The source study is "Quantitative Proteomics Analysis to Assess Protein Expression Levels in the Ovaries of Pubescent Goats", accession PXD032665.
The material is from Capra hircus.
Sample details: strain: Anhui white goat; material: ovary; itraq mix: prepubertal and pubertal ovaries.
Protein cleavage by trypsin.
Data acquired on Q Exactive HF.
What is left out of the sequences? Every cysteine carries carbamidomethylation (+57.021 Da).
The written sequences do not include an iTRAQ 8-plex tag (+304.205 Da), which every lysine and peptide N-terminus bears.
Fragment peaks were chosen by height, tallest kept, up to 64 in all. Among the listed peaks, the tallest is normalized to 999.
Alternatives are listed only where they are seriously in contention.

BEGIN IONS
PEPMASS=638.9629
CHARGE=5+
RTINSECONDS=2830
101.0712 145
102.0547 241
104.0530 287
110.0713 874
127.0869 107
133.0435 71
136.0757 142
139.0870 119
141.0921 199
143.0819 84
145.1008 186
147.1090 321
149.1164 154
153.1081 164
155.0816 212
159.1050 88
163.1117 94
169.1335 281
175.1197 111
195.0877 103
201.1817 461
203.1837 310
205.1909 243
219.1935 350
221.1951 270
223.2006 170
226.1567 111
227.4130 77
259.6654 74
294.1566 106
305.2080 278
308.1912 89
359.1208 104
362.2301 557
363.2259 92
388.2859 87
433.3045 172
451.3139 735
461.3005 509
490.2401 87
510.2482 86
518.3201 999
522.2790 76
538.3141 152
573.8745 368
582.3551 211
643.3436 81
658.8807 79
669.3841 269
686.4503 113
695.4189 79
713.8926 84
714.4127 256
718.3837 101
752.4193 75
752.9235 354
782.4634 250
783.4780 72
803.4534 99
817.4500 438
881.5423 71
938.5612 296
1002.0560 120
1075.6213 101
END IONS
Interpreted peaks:
101.0712,Imm-Q
102.0547,Imm-E
104.0530,Imm-M
110.0713,Imm-H
127.0869,internal GP-CO
155.0816,internal GP
195.0877,internal HG
294.1566,internal HGV
359.1208,internal END
362.2301,b1
433.3045,a2
451.3139,y1
461.3005,b2
518.3201,b3
538.3141,y7^2+
573.8745,b6^2+
582.3551,y2
658.8807,y10^2+
669.3841,y3
686.4503,internal GPVK
695.4189,b8^2+
714.4127,y11-NH3^2+
752.9235,b9^2+
782.4634,y4
817.4500,b10^2+
881.5423,y5
938.5612,y6
1002.0560,b14^2+
1075.6213,y7
Proposed peptide: GVGPVKENDEIQAGIHGVLSMK
P(correct): 99%
Mods: only the fixed ones
Elemental formula: C119[13C]21H236N37[15N]3O41S
Calculated mass: 3189.7948 Da
Intensity explained: 61%
Bonds covered: 16 of 21
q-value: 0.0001
Protein: Oxaloacetate tautomerase FAHD1, mitochondrial (FAHD1, A0A452DVL0)
Protein positions: 195-216
Organism: Capra hircus
Stretches of unproven order: P4-K6, E7-N8, I11-Q12, A13-G14